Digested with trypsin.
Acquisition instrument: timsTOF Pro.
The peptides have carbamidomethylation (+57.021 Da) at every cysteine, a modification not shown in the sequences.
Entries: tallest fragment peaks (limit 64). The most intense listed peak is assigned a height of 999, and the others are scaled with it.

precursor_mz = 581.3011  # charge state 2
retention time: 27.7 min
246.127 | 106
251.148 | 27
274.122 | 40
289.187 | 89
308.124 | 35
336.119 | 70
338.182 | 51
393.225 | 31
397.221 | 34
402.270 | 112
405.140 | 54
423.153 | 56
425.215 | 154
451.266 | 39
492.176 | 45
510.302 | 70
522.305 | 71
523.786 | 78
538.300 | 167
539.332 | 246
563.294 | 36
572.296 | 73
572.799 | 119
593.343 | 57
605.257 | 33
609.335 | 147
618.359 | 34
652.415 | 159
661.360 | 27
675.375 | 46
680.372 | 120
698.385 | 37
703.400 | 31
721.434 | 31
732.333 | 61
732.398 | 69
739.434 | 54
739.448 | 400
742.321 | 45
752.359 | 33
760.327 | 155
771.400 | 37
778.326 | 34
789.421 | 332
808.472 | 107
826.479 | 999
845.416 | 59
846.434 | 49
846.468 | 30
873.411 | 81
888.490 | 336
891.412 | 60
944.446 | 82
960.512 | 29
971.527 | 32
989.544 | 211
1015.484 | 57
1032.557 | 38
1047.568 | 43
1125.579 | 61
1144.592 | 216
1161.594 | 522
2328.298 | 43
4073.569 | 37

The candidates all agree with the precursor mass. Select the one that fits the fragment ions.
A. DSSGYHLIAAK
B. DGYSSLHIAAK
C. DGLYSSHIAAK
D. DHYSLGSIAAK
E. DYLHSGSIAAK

Choice B (DGYSSLHIAAK). How many b and y ions does each candidate match? 8 for A, 14 for B, 9 for C, 7 for D and 7 for E.

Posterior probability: 99%
Annotation: 289.187 (y3), 308.124 (a3), 336.119 (b3), 338.182 (int SLH), 393.225 (int HIAA), 402.270 (y4), 405.140 (b4-18), 423.153 (b4), 425.215 (int SSLH), 451.266 (int SLHI), 492.176 (b5-18), 522.305 (y5-17), 523.786 (y10^2+), 539.332 (y5), 572.296 (precursor-18^2+), 605.257 (b6-18), 652.415 (y6), 721.434 (y7-18), 732.333 (a7), 739.448 (y7), 742.321 (b7-18), 760.327 (b7), 808.472 (y8-18), 826.479 (y8), 845.416 (a8), 873.411 (b8), 944.446 (b9), 971.527 (y9-18), 989.544 (y9), 1015.484 (b10), 1161.594 (precursor)